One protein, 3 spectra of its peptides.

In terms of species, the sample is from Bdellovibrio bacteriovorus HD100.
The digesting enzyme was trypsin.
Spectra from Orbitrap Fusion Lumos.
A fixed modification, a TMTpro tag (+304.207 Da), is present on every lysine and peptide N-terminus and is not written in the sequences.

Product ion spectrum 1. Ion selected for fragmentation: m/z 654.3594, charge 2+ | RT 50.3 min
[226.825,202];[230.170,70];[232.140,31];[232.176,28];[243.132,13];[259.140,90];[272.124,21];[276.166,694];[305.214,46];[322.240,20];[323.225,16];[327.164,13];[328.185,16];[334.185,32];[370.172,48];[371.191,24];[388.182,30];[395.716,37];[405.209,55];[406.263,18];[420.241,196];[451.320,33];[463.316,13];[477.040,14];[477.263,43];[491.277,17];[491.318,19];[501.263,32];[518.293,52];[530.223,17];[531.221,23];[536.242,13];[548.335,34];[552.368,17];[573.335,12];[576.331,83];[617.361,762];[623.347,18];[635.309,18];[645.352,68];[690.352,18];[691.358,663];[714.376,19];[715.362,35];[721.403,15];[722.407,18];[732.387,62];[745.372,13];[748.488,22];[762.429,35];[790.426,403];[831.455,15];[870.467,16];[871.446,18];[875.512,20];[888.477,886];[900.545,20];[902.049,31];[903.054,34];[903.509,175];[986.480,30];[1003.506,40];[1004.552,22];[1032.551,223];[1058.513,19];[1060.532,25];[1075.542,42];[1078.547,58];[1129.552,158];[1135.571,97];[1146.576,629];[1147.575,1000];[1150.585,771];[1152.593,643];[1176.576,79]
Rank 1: DGVDVIETR (99%)
Assignments:
m/z 888.477: y8
m/z 617.361: y5
m/z 276.166: y2
m/z 691.358: b4
m/z 790.426: b5
m/z 1032.551: b7
m/z 420.241: b1
m/z 903.509: b6
m/z 259.140: y2-NH3
m/z 576.331: b3
m/z 645.352: parent-H2O²⁺
m/z 732.387: y6
m/z 405.209: y3
m/z 518.293: y4
m/z 305.214: tag ion
m/z 477.263: b2
m/z 762.429: a5
m/z 715.362: y6-NH3
m/z 548.335: a3
m/z 501.263: y4-NH3
m/z 388.182: y3-NH3
m/z 371.191: GVDV internal
m/z 1004.552: a7
m/z 272.124: GVD internal
m/z 875.512: a6
m/z 714.376: y6-H2O
m/z 871.446: y8-NH3
m/z 328.185: DVI internal
m/z 870.467: y8-H2O
m/z 831.455: y7
m/z 243.132: IE internal

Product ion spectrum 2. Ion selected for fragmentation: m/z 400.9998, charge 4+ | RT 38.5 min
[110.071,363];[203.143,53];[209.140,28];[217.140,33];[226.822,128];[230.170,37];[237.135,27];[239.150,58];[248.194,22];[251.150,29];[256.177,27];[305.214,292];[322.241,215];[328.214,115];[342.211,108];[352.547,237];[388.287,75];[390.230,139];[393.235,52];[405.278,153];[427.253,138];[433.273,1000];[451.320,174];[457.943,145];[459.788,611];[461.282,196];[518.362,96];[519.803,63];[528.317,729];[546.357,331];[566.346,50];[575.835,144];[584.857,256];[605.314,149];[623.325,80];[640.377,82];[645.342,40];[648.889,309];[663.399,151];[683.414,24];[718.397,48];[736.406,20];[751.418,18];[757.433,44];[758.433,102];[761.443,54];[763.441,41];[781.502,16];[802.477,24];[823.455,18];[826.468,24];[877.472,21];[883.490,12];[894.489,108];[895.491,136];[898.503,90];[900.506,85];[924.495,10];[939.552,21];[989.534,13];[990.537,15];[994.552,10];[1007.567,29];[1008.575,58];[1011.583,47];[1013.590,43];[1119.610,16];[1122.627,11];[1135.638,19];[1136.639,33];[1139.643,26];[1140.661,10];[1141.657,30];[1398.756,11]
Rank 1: QIHVRPDK (99%)
Assignments:
m/z 433.273: b1
m/z 528.317: y6²⁺
m/z 459.788: y5²⁺
m/z 110.071: imm(H)
m/z 546.357: b2
m/z 305.214: tag ion
m/z 584.857: y7²⁺
m/z 352.547: y6³⁺
m/z 461.282: b5-NH3²⁺
m/z 451.320: y1
m/z 405.278: a1
m/z 663.399: y3
m/z 575.835: b7²⁺
m/z 342.211: b3²⁺
m/z 518.362: a2
m/z 519.803: y6-NH3²⁺
m/z 393.235: HVR internal
m/z 566.346: y2
m/z 251.150: IH internal
m/z 209.140: HV-CO internal
m/z 256.177: VR internal
m/z 237.135: HV internal
m/z 802.477: y4-NH3
m/z 683.414: b3

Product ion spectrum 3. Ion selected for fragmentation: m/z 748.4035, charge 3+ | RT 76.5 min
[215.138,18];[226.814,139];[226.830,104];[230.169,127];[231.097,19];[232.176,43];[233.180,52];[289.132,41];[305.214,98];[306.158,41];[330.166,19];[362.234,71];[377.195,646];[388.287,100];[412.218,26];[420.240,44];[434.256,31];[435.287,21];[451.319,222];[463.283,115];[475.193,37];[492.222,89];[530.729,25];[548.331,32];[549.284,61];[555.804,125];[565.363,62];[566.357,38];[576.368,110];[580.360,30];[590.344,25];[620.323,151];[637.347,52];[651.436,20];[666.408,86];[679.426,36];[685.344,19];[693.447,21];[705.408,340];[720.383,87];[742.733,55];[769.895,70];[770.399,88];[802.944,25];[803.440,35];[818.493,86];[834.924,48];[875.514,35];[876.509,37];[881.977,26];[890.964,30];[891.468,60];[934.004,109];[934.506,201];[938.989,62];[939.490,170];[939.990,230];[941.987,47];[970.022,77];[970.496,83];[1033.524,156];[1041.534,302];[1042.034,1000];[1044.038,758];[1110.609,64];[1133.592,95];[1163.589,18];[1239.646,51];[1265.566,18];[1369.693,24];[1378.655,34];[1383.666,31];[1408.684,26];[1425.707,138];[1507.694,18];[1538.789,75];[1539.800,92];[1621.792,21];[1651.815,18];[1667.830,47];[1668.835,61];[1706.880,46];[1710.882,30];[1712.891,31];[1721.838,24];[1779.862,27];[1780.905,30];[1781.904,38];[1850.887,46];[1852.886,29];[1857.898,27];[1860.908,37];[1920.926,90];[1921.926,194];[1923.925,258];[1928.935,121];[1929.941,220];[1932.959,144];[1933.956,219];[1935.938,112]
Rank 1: GTLELGEEWKDAMR (99%)
Assignments:
m/z 377.195: y3
m/z 705.408: b4
m/z 934.506: b11²⁺ 13C
m/z 620.323: y7²⁺
m/z 1425.707: y9
m/z 555.804: y6²⁺
m/z 463.283: b2
m/z 576.368: b3
m/z 934.004: b11²⁺
m/z 305.214: tag ion
m/z 1133.592: b8
m/z 1539.800: y10 13C
m/z 492.222: y4
m/z 770.399: y10²⁺ 13C
m/z 818.493: b5
m/z 1538.789: y10
m/z 362.234: b1
m/z 769.895: y10²⁺
m/z 1110.609: y6
m/z 1668.835: y11 13C
m/z 891.468: y12²⁺ 13C
m/z 742.733: parent-NH3³⁺
m/z 1239.646: y7
m/z 1667.830: y11
m/z 306.158: y2
m/z 289.132: y2-NH3
m/z 1781.904: y12 13C
m/z 475.193: y4-NH3
m/z 875.514: b6
m/z 890.964: y12²⁺
m/z 1780.905: y12
m/z 1408.684: y9-NH3
m/z 435.287: a2

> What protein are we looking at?
Putative sun protein (sun, Q6MNX6).

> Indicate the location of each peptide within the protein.
GTLELGEEWKDAMR (123-136), DGVDVIETR (265-273), QIHVRPDK (374-381).

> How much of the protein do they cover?
Coverage by residue: 31 of 395 (8%).